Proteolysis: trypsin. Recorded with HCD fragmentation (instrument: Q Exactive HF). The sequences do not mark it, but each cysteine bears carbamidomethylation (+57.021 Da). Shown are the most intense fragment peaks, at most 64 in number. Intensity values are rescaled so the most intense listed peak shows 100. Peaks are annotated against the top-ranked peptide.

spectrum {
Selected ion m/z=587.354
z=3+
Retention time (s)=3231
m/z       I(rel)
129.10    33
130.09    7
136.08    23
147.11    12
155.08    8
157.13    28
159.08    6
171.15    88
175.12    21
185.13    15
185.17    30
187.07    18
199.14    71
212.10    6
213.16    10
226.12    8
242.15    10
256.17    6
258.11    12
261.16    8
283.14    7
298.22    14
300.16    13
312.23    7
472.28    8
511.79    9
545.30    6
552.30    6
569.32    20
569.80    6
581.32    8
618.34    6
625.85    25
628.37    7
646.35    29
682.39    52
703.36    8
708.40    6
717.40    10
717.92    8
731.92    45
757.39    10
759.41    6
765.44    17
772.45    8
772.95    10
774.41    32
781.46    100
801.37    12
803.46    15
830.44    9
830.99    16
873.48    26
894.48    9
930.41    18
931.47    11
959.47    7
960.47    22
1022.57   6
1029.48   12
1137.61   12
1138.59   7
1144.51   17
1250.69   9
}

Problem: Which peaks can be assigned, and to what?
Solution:
- y1-H2O, 129.10
- y1-NH3, 130.09
- y1, 147.11
- a2, 171.15
- internal VI-CO, 185.17
- b2, 199.14
- internal VI, 213.16
- b3, 298.22
- internal VVI, 312.23
- y4, 472.28
- y8(2+), 511.79
- y10(2+), 625.85
- y11(2+), 682.39
- y12(2+), 731.92
- y6, 765.44
- y13-H2O(2+), 772.45
- y13-H2O(2+) 13C, 772.95
- y13(2+), 781.46
- y14(2+), 830.99
- y7, 894.48
- y8, 1022.57
- y9, 1137.61
- y10, 1250.69

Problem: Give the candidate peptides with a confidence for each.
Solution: VVVVILDKEHRPVEK (prob. 0.99)

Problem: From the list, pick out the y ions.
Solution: y1, y4, y6, y7, y8, y9, y10, y11, y12, y13 and y14.